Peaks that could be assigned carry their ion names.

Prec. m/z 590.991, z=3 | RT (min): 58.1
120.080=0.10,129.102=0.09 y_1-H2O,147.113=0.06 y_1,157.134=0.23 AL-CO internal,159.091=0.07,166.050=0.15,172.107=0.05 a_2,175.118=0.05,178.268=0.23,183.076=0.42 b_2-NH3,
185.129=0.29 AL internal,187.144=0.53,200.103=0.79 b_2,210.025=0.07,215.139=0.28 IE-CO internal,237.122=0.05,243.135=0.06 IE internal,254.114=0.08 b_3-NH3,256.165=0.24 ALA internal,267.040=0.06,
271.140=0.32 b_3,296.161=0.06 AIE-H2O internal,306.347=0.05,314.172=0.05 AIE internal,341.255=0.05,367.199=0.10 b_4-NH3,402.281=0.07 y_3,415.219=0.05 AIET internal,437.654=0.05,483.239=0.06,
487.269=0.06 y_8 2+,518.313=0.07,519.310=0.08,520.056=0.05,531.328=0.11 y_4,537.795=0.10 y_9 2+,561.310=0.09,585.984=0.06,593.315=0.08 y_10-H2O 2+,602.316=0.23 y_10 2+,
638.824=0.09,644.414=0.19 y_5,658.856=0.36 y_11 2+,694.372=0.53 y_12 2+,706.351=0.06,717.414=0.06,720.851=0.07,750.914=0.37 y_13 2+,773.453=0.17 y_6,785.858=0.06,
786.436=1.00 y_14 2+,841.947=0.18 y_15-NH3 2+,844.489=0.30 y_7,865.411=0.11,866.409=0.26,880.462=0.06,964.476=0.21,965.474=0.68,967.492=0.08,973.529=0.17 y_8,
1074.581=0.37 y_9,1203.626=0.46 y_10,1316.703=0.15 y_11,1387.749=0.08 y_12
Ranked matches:
1. AQALAIETEAELERVK, confident
Mods: none; Molecular formula: C76H131N21O27; Intensity explained: 69%; Bonds covered: 13 of 15; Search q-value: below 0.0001; Organism: Mus musculus; Neutral mass: 1769.951 Da; Order taken from the database: A1-Q2, R14-V15

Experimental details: The sample was taken from Mus musculus. Sample details: material: liver; time: adult; extract: 80S ribosome (monosome) proteins. Digestion of the proteins employed trypsin. Spectra from Orbitrap Fusion Lumos, fragmentation method HCD.